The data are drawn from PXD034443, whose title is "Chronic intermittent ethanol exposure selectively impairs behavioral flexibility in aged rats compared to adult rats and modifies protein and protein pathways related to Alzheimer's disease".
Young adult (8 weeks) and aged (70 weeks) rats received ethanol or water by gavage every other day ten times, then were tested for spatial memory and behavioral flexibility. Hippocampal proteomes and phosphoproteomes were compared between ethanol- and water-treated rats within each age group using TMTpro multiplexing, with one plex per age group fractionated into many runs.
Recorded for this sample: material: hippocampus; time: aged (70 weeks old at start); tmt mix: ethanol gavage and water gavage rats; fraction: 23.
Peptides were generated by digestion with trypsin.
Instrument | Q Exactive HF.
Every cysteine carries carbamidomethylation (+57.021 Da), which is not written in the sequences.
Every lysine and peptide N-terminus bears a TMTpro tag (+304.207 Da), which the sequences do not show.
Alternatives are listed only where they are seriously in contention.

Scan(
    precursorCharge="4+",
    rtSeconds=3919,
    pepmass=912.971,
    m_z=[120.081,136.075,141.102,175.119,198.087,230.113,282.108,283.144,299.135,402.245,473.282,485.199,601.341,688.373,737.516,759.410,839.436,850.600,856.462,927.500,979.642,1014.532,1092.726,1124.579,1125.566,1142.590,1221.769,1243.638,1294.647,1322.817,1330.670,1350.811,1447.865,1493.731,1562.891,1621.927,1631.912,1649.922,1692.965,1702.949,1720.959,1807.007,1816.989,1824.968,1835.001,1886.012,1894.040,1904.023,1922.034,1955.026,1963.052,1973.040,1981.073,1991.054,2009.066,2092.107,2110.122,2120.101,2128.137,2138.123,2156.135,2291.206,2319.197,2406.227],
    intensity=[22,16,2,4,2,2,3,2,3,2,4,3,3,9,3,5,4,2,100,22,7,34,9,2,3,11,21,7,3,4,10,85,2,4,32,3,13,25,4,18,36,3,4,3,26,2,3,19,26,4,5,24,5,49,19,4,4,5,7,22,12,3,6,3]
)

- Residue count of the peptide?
  Residue count: 28.

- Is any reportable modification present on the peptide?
  No, none.

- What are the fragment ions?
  [(175.119, "y1 +R"), (402.245, "y3 +NL"), (473.282, "y4 +A"), (601.341, "y5 +Q"), (688.373, "y6 +S"), (759.410, "y7 +A"), (856.462, "y8 +P"), (927.500, "y9 +A"), (1014.532, "y10 +S"), (1142.590, "y11 +Q"), (1243.638, "y12 +T"), (1330.670, "y13 +S"), (1493.731, "y14 +Y"), (737.516, "b1 +K"), (850.600, "b2 +L"), (979.642, "b3 +E"), (1092.726, "b4 +L"), (1221.769, "b5 +E"), (1350.811, "b6 +E"), (1447.865, "b7 +P"), (1562.891, "b8 +D"), (1649.922, "b9 +S"), (1720.959, "b10 +A"), (1835.001, "b11 +N"), (1922.034, "b12 +S"), (2009.066, "b13 +S"), (2156.135, "b14 +F"), (2319.197, "b15 +Y"), (2406.227, "b16 +S"), (839.436, "y8-17"), (1124.579, "y11-18"), (1125.566, "y11-17"), (1631.912, "b9-18"), (1702.949, "b10-18"), (1816.989, "b11-18"), (1904.023, "b12-18"), (1991.054, "b13-18"), (2138.123, "b14-18"), (1322.817, "a6"), (1621.927, "a9"), (1692.965, "a10"), (1807.007, "a11"), (1894.040, "a12"), (1981.073, "a13"), (2128.137, "a14"), (2291.206, "a15"), (230.113, "int(TQ)"), (485.199, "int(SSFY)"), (120.081, "immonium F"), (136.075, "immonium Y")]

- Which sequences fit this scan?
  KLELEEPDSANSSFYSTQSAPASQANLR
Confidence: firm

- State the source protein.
  Nuclear mitotic apparatus protein 1 (Numa1, F1LW91), residues 1816 to 1843.

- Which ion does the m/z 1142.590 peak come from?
  Identity of m/z 1142.590: y11 - the last 11 residues (QSAPASQANLR), charge 1+.